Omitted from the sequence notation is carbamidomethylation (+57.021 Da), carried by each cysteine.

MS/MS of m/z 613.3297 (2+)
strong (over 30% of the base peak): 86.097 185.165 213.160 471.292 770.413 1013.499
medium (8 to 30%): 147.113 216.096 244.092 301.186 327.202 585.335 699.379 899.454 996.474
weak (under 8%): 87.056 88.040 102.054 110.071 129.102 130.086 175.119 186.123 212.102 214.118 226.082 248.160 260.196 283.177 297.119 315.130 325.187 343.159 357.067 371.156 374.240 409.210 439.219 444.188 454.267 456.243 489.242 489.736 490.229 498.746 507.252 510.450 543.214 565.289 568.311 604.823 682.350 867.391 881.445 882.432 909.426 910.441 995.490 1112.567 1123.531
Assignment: LVNEANNPNLK, 99%
Chemical formula: C52H88N16O18; Theoretical neutral mass: 1224.6463 Da; Mass error: -1.1 ppm; Share of listed intensity explained: 86%; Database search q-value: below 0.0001; Taxon: Nezara viridula; Neutral mass: 1224.645 Da; Residues whose order the peaks leave open: none
Peaks accounted for: y1 at 147.113, y2 at 260.196, y3 at 374.240, y4 at 471.292, y5 at 585.335, y6 at 699.379, y7 at 770.413, y8 at 899.454, y9 at 1013.499, y9^2 at 507.252, y10 at 1112.567, b2 at 213.160, b3 at 327.202, b4 at 456.243, y1-H2O at 129.102, y1-NH3 at 130.086, y4-NH3 at 454.267, y5-NH3 at 568.311, y6-NH3 at 682.350, y8-H2O at 881.445, y8-NH3 at 882.432, y9-H2O at 995.490, y9-NH3 at 996.474, b4-NH3 at 439.219, a2 at 185.165, int VN-CO at 186.123, int NP at 212.102, int VN at 214.118, int NE-CO at 216.096, int NE-H2O at 226.082, int NE at 244.092, int NEA-H2O at 297.119, int NEA at 315.130, int PNL at 325.187, int VNE at 343.159, immonium L/I at 86.097, immonium N at 87.056, immonium E at 102.054

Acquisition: The sample comes from Nezara viridula. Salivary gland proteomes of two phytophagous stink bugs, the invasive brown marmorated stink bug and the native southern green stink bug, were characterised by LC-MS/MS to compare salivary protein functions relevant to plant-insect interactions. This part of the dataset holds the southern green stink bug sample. Sample conditions: material: salivary glands; sex and stage: mature female; extract: soluble protein extract, trypsin digest. Peptides were generated by digestion with trypsin. The mass spectrometer used for acquisition was Q Exactive Plus.